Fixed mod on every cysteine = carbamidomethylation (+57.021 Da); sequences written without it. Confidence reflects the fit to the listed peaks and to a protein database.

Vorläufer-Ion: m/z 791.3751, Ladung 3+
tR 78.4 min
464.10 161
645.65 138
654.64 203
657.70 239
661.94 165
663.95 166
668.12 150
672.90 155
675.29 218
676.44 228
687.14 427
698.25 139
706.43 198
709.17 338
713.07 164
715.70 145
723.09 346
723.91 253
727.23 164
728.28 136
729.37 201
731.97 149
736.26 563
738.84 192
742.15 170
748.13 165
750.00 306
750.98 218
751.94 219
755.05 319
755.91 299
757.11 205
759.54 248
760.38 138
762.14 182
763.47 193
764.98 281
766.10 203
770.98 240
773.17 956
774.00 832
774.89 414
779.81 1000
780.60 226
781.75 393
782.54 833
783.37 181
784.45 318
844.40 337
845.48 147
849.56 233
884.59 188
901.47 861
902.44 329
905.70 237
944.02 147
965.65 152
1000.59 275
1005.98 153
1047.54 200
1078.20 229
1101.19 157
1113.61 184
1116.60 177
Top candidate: YDDISEHAFYMVGGIDEVIAK
Estimated probability: 0.90
Close rivals: nothing close
Modifications: none | Molecular formula: C107H158N24O35S | Theoretical neutral mass: 2371.1042 Da | Mass error: -0.3 ppm | Bonds covered: 6 of 20 | Observed mass: 2371.103 Da | Residues the ladder does not order: Y1-D2, D3-E6, H7-M11, G14-A20
Identified fragments: 901.47: y9 | 736.26: b12(2+) | 687.14: b11(2+) | 723.09: b6 | 844.40: y8 | 902.44: y9 M+1 | 784.45: b14-H2O(2+) | 764.98: b13(2+) | 1000.59: y10 | 1078.20: b19(2+) or b9 | 1047.54: y19(2+) | 1113.61: b20(2+) | 845.48: y8 M+1

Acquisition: Proteins were proteolysed with trypsin. Tandem mass spectra were obtained by CID. Low-resolution MS/MS; allow 0.5 m/z on fragment masses.